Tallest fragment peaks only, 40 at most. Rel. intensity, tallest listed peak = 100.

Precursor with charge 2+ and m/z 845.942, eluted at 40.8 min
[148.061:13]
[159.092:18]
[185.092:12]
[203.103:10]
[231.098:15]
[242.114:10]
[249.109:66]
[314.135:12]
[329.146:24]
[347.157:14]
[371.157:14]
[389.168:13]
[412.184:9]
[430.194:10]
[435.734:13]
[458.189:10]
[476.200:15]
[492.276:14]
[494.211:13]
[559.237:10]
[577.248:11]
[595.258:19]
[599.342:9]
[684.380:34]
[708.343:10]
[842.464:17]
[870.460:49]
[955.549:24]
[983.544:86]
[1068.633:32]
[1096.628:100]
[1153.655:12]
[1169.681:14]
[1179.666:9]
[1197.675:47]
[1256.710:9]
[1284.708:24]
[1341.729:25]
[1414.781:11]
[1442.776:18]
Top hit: ARINTQWLLTSGTTE
Confidence: 99%
Modifications: none
Molecular formula: C73H119N21O25
Theoretical neutral mass: 1689.8686 Da
Explained intensity: 87%
Bond coverage: 9 of 14
Protein match: Streptavidin (P22629)
Protein positions: 126-140
Organism: Streptomyces avidinii
Observed mass: 1689.869 Da
Order taken from the database: A1-Q6
Peaks accounted for: y1 = 148.061; immonium W = 159.092; internal TT-H2O = 185.092; internal TT = 203.103; y2-H2O = 231.098; y2 = 249.109; internal TSGT = 347.157; y4-H2O = 389.168; b7++ = 435.734; y5-H2O = 476.200; b8++ = 492.276; y5 = 494.211; y6-H2O = 577.248; y6 = 595.258; b10++ = 599.342; b6 = 684.380; y7 = 708.343; a7 = 842.464; b7 = 870.460; a8 = 955.549; b8 = 983.544; a9 = 1068.633; b9 = 1096.628; a10 = 1169.681; b10-H2O = 1179.666; b10 = 1197.675; a11 = 1256.710; b11 = 1284.708; b12 = 1341.729; a13 = 1414.781; b13 = 1442.776

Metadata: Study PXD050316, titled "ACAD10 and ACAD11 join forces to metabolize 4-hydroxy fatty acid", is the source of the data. In terms of species, the sample is from Homo sapiens. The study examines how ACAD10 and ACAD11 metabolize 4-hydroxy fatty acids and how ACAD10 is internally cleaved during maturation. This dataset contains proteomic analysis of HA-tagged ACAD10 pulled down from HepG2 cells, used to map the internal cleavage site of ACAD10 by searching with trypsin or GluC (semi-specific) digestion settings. Recorded for this sample: material: cell lysate affinity pull-down; extract: anti-HA pull-down. Digestion: Glu-C. These are HCD spectra acquired on Orbitrap Fusion Lumos.